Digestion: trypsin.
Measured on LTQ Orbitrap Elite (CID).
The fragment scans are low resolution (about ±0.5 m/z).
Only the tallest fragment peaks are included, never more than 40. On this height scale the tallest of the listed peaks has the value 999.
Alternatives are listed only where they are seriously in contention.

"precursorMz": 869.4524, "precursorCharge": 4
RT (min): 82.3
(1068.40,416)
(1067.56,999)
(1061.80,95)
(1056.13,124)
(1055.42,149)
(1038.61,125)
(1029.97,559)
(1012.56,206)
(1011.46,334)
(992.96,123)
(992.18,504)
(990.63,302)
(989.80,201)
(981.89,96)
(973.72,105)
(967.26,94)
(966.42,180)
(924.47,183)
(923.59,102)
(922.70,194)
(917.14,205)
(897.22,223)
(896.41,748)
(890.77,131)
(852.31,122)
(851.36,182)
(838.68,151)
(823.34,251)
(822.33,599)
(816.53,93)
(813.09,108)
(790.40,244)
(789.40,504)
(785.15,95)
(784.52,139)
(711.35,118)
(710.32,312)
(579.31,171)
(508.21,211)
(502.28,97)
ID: FKLLGDDPKEEEKLESHLQNLSTLMAPTYK (firm, 99%)
Elemental formula: C155H248N38O50S | Calculated mass: 3473.7752 Da | Precursor mass error: +1.5 ppm | Explained intensity: 57% | Backbone bonds with an ion: 10 of 29 | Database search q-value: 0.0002 | Protein: Methylcytosine dioxygenase TET2 (TET2, Q6N021) | Position in protein: 1309-1338 | Order not shown by the fragments: F1-K2, G5-D7, P8-K13, E15-L21, T23-L24, P27-K30
Peaks accounted for:
(1068.40,416) n/a
(1067.56,999) y28+++
(1061.80,95) n/a
(1056.13,124) n/a
(1055.42,149) n/a
(1038.61,125) n/a
(1029.97,559) n/a
(1012.56,206) y9+ iso1
(1011.46,334) y9+
(992.96,123) n/a
(992.18,504) y26+++
(990.63,302) n/a
(989.80,201) n/a
(981.89,96) n/a
(973.72,105) y17++
(967.26,94) n/a
(966.42,180) n/a
(924.47,183) y8+
(923.59,102) n/a
(922.70,194) n/a
(917.14,205) y16++
(897.22,223) n/a
(896.41,748) y23+++
(890.77,131) n/a
(852.31,122) n/a
(851.36,182) n/a
(838.68,151) n/a
(823.34,251) n/a
(822.33,599) b21+++ or b14++
(816.53,93) n/a
(813.09,108) n/a
(790.40,244) b7+ iso1
(789.40,504) b7+
(785.15,95) n/a
(784.52,139) n/a
(711.35,118) y6+ iso1
(710.32,312) y6+
(579.31,171) y5+
(508.21,211) y4+
(502.28,97) b4+